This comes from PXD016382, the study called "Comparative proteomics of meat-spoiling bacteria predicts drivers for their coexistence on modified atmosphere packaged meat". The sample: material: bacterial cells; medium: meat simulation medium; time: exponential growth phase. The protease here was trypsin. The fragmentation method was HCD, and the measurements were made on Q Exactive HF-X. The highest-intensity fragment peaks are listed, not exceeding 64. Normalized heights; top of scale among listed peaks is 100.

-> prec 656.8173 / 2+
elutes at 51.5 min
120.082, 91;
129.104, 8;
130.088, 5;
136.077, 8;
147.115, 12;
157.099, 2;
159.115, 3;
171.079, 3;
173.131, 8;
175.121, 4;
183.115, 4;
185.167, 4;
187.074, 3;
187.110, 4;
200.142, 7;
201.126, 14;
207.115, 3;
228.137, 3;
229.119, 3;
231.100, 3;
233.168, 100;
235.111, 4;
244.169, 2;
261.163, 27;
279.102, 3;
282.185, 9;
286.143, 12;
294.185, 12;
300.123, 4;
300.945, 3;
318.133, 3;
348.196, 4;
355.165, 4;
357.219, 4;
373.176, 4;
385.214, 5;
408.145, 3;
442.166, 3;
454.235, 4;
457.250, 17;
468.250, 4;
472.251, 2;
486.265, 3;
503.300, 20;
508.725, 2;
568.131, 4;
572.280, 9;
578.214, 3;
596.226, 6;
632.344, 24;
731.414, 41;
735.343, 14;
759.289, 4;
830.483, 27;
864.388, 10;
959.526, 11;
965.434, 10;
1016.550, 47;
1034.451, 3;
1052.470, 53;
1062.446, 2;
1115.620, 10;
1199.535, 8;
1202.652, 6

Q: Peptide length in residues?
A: The peptide is 10 residues long.

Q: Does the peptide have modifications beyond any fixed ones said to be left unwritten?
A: Negative.

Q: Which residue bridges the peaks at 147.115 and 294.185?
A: The peaks are 147.070 apart, matching phenylalanine (F) with residue mass 147.068.

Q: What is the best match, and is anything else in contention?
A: LFSTEYDYFK
Reliability: 99%

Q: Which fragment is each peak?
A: 147.115 (y1); 294.185 (y2); 457.250 (y3); 572.280 (y4); 735.343 (y5); 864.388 (y6); 965.434 (y7); 1052.470 (y8); 1199.535 (y9); 261.163 (b2); 348.196 (b3); 129.104 (y1-18); 130.088 (y1-17); 1034.451 (y8-18); 233.168 (a2); 207.115 (internal-FS-28); 231.100 (internal-TE); 235.111 (internal-FS); 279.102 (internal-YD); 300.123 (internal-STE-18); 318.133 (internal-STE); 408.145 (internal-EYD); 442.166 (internal-YDY); 120.082 (imm(F)); 136.077 (imm(Y))

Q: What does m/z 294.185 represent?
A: Peak m/z 294.185 -> y2: the last 2 residues (FK), charge 1+.

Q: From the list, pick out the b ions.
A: b2 and b3.

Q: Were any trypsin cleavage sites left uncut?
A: No missed cleavages.

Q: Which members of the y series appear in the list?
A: y1, y2, y3, y4, y5, y6, y7, y8 and y9.